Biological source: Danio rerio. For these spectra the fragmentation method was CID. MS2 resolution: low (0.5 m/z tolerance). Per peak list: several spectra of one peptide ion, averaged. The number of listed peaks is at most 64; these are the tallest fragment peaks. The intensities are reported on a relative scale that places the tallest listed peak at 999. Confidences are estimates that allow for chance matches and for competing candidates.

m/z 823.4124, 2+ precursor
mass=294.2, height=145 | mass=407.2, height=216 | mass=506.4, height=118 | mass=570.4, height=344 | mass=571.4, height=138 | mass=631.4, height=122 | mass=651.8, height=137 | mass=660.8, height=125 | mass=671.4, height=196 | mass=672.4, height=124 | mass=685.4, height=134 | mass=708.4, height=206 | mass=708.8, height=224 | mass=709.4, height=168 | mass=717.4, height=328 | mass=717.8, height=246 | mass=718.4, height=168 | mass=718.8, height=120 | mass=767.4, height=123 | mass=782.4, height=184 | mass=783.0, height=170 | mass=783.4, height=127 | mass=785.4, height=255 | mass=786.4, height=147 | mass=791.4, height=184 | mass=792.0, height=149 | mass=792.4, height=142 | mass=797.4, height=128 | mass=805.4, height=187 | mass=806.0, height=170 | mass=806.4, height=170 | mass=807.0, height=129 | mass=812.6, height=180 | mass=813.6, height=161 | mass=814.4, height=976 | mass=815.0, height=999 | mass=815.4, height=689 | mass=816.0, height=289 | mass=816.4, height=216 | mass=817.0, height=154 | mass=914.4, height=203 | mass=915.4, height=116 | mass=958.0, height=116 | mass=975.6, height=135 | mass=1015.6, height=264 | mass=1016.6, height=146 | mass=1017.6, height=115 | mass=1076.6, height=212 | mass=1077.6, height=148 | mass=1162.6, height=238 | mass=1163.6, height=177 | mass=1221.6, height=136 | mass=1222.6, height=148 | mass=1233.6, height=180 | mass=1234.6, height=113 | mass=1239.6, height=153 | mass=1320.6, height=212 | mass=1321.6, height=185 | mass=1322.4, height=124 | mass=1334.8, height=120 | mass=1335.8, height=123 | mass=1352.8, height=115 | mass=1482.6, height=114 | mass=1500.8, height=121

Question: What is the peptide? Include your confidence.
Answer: VLLSAM[Oxidation]TENTYLM[Oxidation]K, probability 99%

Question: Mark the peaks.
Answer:
| m/z | ion |
|---|---|
| 814.4 | p-H2O^2 |
| 570.4 | y4 |
| 717.4 | y12^2 |
| 1015.6 | y8 |
| 785.4 | y6 |
| 1162.6 | y9 |
| 407.2 | y3 |
| 1076.6 | b10 |
| 1320.6 | y11 |
| 914.4 | y7 |
| 671.4 | y5 |
| 1321.6 | y11 M+1 |
| 1233.6 | y10 |
| 1163.6 | y9 M+1 |
| 1239.6 | b11 |
| 1222.6 | b11-NH3 |
| 1077.6 | b10 M+1 |
| 786.4 | y6 M+1 |
| 1016.6 | y8 M+1 |
| 294.2 | y2 |
| 571.4 | y4 M+1 |
| 1221.6 | b11-H2O |
| 975.6 | b9 |
| 660.8 | y11^2 |
| 767.4 | y6-H2O |
| 631.4 | b6 |
| 1334.8 | b12-H2O |
| 915.4 | y7 M+1 |
| 1352.8 | b12 |
| 1234.6 | y10 M+1 |